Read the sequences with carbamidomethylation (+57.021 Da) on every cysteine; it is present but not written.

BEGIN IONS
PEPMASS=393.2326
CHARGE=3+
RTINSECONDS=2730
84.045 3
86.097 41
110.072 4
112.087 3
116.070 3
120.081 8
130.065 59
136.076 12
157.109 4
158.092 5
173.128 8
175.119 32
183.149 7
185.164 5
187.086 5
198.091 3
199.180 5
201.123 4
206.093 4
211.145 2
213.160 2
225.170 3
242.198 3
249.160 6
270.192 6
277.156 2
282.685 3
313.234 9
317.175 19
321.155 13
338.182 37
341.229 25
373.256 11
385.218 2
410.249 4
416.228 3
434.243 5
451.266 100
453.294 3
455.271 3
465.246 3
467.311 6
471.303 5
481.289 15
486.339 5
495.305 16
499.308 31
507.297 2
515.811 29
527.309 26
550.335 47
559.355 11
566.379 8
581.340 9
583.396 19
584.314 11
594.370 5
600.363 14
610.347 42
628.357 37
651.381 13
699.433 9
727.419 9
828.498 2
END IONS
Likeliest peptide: RIAWTVLYR
How sure: almost certain
Molecular formula: C56H88N16O12
Intensity explained: 61%
Backbone bonds with an ion: 7 of 8
Protein: Large ribosomal subunit protein eL24-related N-terminal domain-containing protein (SMACR_02879, A0A8S8ZWC4)
Organism: Sordaria macrospora
Measured neutral mass: 1176.676 Da
Peak annotations: y_1 +R = 175.119 | y_2 +Y = 338.182 | y_3 +L = 451.266 | y_4 +V = 550.335 | y_5 +T = 651.381 | b_2 +RI = 270.192 | b_3 +A = 341.229 | b_4 +W = 527.309 | b_5 +T = 628.357 | b_6 +V = 727.419 | y_1-H2O = 157.109 | y_1-NH3 = 158.092 | y_2-NH3 = 321.155 | y_3-NH3 = 434.243 | b_5-H2O = 610.347 | a_2 = 242.198 | a_3 = 313.234 | a_5 = 600.363 | a_6 = 699.433 | TV-CO internal = 173.128 | VL-CO internal = 185.164 | TV internal = 201.123 | VL internal = 213.160 | LY-CO internal = 249.160 | LY internal = 277.156 | imm L/I = 86.097 | imm R-NH3 = 112.087 | imm Y = 136.076
Probable co-eluting peptide: GRLPAVPIVVR, charge 3, m/z 392.92; its peaks: y_3 = 373.256 | y_4 = 486.339 | b_5 = 495.305 | b_6 = 594.370

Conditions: The sample was sourced from Sordaria macrospora. Experimental condition: strain: R19027 (wild type); genotype: wild type; genome: PRJNA391581; material: mycelium; time: 7 days; medium: BMM liquid medium; method: trypsin digestion, pH 8. Cleavage enzyme: trypsin.